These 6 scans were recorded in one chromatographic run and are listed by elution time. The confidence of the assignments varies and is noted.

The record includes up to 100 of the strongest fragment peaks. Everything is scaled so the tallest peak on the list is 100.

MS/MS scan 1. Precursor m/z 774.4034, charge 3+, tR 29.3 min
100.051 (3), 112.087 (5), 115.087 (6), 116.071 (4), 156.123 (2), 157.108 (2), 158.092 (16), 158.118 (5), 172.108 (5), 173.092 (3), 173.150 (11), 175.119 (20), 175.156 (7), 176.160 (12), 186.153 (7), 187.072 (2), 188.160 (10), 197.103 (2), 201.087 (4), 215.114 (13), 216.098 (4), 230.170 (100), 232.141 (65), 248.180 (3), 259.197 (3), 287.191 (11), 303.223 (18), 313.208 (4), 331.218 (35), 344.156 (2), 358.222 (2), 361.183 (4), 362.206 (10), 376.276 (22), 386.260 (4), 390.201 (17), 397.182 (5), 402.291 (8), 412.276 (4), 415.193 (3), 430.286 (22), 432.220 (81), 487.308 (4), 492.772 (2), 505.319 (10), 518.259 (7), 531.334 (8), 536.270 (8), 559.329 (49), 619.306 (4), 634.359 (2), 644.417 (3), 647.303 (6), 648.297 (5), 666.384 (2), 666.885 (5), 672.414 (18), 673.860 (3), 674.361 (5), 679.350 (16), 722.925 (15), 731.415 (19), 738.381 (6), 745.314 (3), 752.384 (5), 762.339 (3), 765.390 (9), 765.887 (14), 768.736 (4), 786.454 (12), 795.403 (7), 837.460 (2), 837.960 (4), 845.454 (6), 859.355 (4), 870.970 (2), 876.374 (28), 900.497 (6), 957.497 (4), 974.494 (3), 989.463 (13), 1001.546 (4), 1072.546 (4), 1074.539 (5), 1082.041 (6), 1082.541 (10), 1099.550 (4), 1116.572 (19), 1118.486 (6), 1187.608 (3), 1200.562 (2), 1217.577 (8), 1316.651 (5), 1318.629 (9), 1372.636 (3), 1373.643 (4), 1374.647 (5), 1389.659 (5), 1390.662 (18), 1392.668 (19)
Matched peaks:
- y1 +K[+229.1629], 376.276
- y2 +E, 505.319
- y3 +E, 634.359
- y4 +P, 731.415
- y5 +N, 845.454
- y6 +E, 974.494
- y7++ +K[+229.1629], 666.384
- y8++ +I, 722.925
- y11++ +GGD, 837.460
- b1 +[+229.1629]-C[+57.0215], 390.201
- b2 +Q, 518.259
- b3 +E, 647.303
- b6 +GGD, 876.374
- b7 +I, 989.463
- b8++ +K[+229.1629], 673.860
- b9++ +E, 738.381
- b10++ +N, 795.403
- y2-H2O, 487.308
- y13-NH3++, 957.497
- a1, 362.206
- a3, 619.306
- intact tag, 230.170
- y7++ isotope, 666.885
- b8++ isotope, 674.361
- y11++ isotope, 837.960
Suggested sequence: [+229.1629]-C[+57.0215]QEGGDIK[+229.1629]ENPEEK[+229.1629] as its M+1 isotope
ID confidence: 90%
Mods: a TMT 6/10/11-plex tag on the N-terminus, carbamidomethylation on C1, a TMT 6/10/11-plex tag on K8 and a TMT 6/10/11-plex tag on K14
Bonds covered: 11 of 13
Residues the ladder does not order: G4-D6

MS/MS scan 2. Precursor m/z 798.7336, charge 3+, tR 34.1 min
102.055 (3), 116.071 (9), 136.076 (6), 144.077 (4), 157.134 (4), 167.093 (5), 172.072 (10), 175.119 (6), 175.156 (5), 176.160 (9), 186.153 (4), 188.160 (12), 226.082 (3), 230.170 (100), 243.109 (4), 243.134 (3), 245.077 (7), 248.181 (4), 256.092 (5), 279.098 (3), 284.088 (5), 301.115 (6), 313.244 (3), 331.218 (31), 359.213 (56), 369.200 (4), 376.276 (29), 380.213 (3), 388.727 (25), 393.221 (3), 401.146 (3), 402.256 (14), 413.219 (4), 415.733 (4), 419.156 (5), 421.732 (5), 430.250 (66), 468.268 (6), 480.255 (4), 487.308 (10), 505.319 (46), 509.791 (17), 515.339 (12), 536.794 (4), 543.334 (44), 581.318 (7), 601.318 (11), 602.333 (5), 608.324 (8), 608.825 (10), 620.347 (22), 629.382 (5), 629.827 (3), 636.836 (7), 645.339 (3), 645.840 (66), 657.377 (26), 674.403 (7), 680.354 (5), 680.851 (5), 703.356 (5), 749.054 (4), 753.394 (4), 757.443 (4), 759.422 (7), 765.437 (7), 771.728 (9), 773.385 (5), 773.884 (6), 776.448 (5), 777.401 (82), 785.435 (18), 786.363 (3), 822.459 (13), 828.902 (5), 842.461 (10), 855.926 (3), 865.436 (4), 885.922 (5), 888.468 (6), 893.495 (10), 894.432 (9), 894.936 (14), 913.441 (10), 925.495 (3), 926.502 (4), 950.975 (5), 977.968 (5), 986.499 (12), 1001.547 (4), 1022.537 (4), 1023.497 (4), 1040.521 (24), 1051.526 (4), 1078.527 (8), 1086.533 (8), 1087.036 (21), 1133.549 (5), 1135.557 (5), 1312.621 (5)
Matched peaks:
- y1 +K[+229.1629], 376.276
- y2 +E, 505.319
- y3 +D, 620.347
- y4 +R, 776.448
- y4++, 388.727
- y6++ +LE, 509.791
- y7++ +E[+14.0157], 581.318
- y8++ +E, 645.840
- y9++ +D, 703.356
- b1 +[+229.1629]-E, 359.213
- b2 +A, 430.250
- b3 +I, 543.334
- b4 +N, 657.377
- b5 +Q, 785.435
- b6 +G, 842.461
- y2-H2O, 487.308
- y3-H2O, 602.333
- y4-NH3, 759.422
- y4-NH3++, 380.213
- y5-NH3, 888.468
- y6-NH3, 1001.547
- y8-H2O++, 636.836
- b7-CH4SO, 925.495
- b8-CH4SO, 1040.521
- b10-CH4SO, 1312.621
- a1, 331.218
- a2, 402.256
- a3, 515.339
- a4, 629.382
- a5, 757.443
- parent-CH4SO+++, 777.401
- internal-NQ, 243.109
- internal-LE, 243.134
- internal-DE, 245.077
- imm. E, 102.055
- intact tag, 230.170
- b7-CH4SO isotope, 926.502
Suggested sequence: [+229.1629]-EAINQGM[+15.9949]DEE[+14.0157]LERDEK[+229.1629]
ID confidence: 70%
Other candidates: [+229.1629]-EAINQGM[+15.9949]DE[+14.0157]ELERDEK[+229.1629] [15%]
The fragments leave the site open.

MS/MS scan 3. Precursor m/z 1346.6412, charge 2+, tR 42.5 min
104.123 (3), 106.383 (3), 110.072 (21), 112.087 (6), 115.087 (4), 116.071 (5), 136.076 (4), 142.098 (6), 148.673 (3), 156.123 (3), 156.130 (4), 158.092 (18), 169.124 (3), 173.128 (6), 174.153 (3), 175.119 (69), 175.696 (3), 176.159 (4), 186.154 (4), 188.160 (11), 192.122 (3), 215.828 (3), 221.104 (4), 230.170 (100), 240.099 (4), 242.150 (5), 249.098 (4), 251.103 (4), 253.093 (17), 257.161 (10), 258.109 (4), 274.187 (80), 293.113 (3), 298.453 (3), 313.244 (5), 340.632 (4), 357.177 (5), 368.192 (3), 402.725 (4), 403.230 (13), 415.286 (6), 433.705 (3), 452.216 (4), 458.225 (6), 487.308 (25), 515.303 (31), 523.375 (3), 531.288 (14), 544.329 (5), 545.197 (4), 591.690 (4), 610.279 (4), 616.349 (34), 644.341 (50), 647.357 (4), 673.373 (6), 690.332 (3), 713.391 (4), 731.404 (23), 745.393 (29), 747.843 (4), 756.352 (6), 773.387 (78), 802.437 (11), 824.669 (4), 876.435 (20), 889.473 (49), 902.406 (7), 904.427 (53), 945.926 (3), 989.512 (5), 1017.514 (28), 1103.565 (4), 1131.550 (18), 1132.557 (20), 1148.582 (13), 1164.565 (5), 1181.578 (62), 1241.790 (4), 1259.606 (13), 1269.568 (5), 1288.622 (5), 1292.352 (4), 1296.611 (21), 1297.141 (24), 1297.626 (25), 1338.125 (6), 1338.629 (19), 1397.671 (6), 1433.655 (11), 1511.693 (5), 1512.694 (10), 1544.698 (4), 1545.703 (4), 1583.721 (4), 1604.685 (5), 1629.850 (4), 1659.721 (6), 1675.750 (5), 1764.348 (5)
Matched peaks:
- y1 +R, 175.119
- y2 +V, 274.187
- y3 +E, 403.230
- y4 +Q, 531.288
- y6 +SL, 731.404
- y7 +A, 802.437
- y8 +S, 889.473
- y10 +YE, 1181.578
- y11 +D, 1296.611
- y12 +H, 1433.655
- y14 +NQ, 1675.750
- b2 +[+229.1629]-GK[+100.0160], 515.303
- b3 +E, 644.341
- b4 +E, 773.387
- b5 +M, 904.427
- b6 +L, 1017.514
- b7 +N, 1131.550
- b8 +Q, 1259.606
- b10 +HD, 1511.693
- b10++, 756.352
- b12++ +YE, 902.406
- b13++ +S, 945.926
- y1-NH3, 158.092
- y2-NH3, 257.161
- y6-H2O, 713.391
- y10-NH3, 1164.565
- y13-NH3, 1544.698
- b10-NH3++, 747.843
- a2, 487.308
- a3, 616.349
- a4, 745.393
- a5, 876.435
- a6, 989.512
- a7, 1103.565
- parent-NH3++, 1338.125
- internal-QE-H2O, 240.099
- internal-LQ, 242.150
- internal-HD, 253.093
- internal-QE, 258.109
- internal-YE, 293.113
- internal-QEV, 357.177
- internal-SLQE, 458.225
- internal-HDYE, 545.197
- imm. H, 110.072
- imm. R-NH3, 112.087
- imm. Y, 136.076
- intact tag, 230.170
- b7 isotope, 1132.557
- parent-NH3++ isotope, 1338.629
- y13-NH3 isotope, 1545.703
Suggested sequence: [+229.1629]-GK[+100.0160]EEMLNQHDYESASLQEVR
ID confidence: 90%
Mods: a TMT 6/10/11-plex tag on the N-terminus and succinylation on K2
Bonds covered: 16 of 19
Residues the ladder does not order: G1-K2, Y11-E12, S15-L16

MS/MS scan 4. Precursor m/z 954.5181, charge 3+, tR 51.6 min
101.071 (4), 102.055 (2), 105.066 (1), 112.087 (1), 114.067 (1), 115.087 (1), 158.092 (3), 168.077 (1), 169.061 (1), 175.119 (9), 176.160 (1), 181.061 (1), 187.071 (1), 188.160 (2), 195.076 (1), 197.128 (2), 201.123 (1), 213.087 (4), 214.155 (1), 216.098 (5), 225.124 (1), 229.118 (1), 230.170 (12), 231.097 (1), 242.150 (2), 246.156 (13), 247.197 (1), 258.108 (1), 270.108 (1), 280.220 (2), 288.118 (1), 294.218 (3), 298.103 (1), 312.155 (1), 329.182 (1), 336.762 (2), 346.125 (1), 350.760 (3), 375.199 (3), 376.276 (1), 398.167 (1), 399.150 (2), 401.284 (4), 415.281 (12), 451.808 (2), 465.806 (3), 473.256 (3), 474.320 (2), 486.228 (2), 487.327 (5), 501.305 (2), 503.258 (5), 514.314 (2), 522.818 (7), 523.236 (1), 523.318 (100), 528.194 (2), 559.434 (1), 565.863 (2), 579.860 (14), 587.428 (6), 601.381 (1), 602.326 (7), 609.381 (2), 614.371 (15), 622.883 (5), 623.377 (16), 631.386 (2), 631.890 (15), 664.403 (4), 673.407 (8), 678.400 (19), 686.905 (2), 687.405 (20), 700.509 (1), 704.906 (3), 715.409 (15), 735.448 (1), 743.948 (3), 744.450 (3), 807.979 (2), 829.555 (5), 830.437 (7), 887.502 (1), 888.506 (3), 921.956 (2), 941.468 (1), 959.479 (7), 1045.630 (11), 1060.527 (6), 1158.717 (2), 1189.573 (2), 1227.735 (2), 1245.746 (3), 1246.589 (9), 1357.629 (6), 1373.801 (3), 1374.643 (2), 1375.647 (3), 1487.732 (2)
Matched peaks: no ion series assigned
Suggested sequence: unidentified

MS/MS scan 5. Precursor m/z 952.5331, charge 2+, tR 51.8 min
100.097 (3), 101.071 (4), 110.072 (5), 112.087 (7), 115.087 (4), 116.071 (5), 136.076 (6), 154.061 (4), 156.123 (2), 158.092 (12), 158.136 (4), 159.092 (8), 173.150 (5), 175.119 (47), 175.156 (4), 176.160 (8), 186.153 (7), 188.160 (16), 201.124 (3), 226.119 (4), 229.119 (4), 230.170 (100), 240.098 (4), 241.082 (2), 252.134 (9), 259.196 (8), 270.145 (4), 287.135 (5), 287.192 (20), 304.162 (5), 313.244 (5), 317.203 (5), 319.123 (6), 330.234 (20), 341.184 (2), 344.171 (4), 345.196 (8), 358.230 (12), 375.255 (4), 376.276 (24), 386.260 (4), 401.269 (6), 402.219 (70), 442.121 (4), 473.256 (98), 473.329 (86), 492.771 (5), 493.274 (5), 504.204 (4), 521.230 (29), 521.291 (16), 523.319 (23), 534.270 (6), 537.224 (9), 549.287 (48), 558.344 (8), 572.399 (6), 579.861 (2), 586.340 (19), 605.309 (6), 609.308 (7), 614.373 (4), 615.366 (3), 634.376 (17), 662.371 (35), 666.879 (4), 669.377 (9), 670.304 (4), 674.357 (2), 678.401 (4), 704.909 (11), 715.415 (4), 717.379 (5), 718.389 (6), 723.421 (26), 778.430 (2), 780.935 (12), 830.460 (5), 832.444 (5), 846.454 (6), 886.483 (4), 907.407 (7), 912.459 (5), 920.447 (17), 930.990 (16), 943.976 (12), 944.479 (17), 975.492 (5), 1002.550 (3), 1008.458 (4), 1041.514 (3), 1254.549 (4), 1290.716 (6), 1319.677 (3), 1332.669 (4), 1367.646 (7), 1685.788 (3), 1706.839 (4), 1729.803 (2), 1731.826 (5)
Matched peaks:
- y1 +K[+229.1629], 376.276
- y2 +P, 473.329
- y3 +V, 572.399
- b1 +[+229.1629]-G, 287.192
- b2 +D, 402.219
- b3 +F, 549.287
- b4 +L, 662.371
- b6 +PA, 830.460
- b8 +TA, 1002.550
- y11-NH3++, 669.377
- a1, 259.196
- a3, 521.291
- a4, 634.376
- internal-PAT-H2O, 252.134
- internal-PAT, 270.145
- internal-PATA, 341.184
- intact tag, 230.170
Suggested sequence: [+229.1629]-GDFLPATAAEEVPK[+229.1629] as its M+1 isotope
ID confidence: 99%
Mods: a TMT 6/10/11-plex tag on the N-terminus and a TMT 6/10/11-plex tag on K14
Bonds covered: 9 of 13
Residues the ladder does not order: P5-A6, T7-A8, A9-E11

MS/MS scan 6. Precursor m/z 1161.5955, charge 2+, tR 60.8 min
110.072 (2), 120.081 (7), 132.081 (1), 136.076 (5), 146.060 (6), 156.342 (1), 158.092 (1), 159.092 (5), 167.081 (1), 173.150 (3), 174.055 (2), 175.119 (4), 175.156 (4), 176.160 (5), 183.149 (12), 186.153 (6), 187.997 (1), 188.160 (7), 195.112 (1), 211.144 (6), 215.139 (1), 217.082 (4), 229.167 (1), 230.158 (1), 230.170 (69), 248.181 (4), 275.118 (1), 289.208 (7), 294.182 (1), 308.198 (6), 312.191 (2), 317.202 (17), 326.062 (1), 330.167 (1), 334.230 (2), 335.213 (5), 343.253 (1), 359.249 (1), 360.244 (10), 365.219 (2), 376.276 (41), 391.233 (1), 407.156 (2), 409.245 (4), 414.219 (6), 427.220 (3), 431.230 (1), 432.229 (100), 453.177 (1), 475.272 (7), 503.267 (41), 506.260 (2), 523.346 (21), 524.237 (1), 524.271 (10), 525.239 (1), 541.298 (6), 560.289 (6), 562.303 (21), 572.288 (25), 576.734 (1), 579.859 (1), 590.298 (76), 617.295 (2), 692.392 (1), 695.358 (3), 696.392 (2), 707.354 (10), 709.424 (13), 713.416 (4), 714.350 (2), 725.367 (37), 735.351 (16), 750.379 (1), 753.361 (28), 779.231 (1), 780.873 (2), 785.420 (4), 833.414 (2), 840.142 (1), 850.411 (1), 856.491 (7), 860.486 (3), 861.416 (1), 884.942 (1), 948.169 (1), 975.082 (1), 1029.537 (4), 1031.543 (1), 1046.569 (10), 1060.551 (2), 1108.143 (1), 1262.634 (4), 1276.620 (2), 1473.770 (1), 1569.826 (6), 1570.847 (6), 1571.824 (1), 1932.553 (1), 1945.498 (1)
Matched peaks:
- y1 +K[+229.1629], 376.276
- y2 +F, 523.346
- y3 +W, 709.424
- y4 +F, 856.491
- y5 +W[+3.9949], 1046.569
- y7 +TD, 1262.634
- y10 +PPI, 1569.826
- y10++, 785.420
- b1 +[+229.1629]-S, 317.202
- b2 +D, 432.229
- b3 +A, 503.267
- b4 +S, 590.298
- b5 +Y, 753.361
- b6 +P, 850.411
- b8 +PI, 1060.551
- b10 +TD, 1276.620
- y1-NH3, 359.249
- y3-NH3, 692.392
- y5-NH3, 1029.537
- b2-H2O, 414.219
- b4-H2O, 572.288
- b5-H2O, 735.351
- a1, 289.208
- a3, 475.272
- a4, 562.303
- a5, 725.367
- internal-PI-CO, 183.149
- internal-PP, 195.112
- internal-PI, 211.144
- internal-IT, 215.139
- internal-TD, 217.082
- internal-PIT-H2O, 294.182
- internal-PPI, 308.198
- internal-PIT, 312.191
- internal-ITD, 330.167
- internal-TDW[+3.9949], 407.156
- internal-PPIT, 409.245
- internal-PITD, 427.220
- internal-DW[+3.9949]F, 453.177
- internal-PPITD, 524.271
- internal-PITDW[+3.9949], 617.295
- internal-PPITDW[+3.9949], 714.350
- imm. F, 120.081
- imm. Y, 136.076
- imm. W, 159.092
- intact tag, 230.170
Suggested sequence: [+229.1629]-SDASYPPITDW[+3.9949]FWFK[+229.1629]
ID confidence: 80%
Other candidates: [+229.1629]-SDASYPPITDWFW[+3.9949]FK[+229.1629] [10%]
The fragments leave the site open.

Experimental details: The sample comes from Mus musculus. Sample details: strain: C57BL/6 background; material: tibialis anterior muscle; health: mixed: healthy and Duchenne muscular dystrophy models; time: 16 weeks of age; multiplexed genotypes: wild type, mdx, mdx52 (3 mice each); fraction: IEF fraction 23. Enzyme used for proteolysis: trypsin. Fragmentation by HCD; spectra measured on Q Exactive.